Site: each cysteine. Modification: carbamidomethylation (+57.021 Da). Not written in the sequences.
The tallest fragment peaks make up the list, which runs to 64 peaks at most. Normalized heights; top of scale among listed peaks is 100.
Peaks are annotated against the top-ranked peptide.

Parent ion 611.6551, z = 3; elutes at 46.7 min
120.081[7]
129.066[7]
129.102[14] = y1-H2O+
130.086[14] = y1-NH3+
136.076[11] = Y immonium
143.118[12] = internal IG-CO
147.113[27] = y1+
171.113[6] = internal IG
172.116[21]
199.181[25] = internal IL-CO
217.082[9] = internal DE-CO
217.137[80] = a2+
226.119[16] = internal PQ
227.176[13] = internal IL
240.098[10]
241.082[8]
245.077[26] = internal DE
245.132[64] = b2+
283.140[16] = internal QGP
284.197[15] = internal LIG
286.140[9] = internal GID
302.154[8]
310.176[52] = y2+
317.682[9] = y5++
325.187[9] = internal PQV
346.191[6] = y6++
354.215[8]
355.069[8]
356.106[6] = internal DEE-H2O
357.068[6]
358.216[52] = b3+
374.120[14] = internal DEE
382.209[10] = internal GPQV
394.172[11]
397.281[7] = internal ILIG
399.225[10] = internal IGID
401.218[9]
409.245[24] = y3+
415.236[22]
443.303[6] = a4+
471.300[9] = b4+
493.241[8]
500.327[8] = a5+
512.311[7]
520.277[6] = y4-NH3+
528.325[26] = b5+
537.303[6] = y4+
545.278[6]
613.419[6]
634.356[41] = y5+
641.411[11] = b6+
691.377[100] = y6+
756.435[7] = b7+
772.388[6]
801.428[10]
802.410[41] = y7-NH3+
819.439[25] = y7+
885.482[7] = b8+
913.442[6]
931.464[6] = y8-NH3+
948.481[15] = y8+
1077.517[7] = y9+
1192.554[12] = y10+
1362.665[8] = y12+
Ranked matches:
1. MILIGIDEEQGPQVYK - 0.99
Chemical formula: C82H133N19O26S; Mass error: +2.4 ppm; Residues the ladder does not order: M1-I2

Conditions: The sample was taken from Homo sapiens. MS/MS fragmentation: HCD.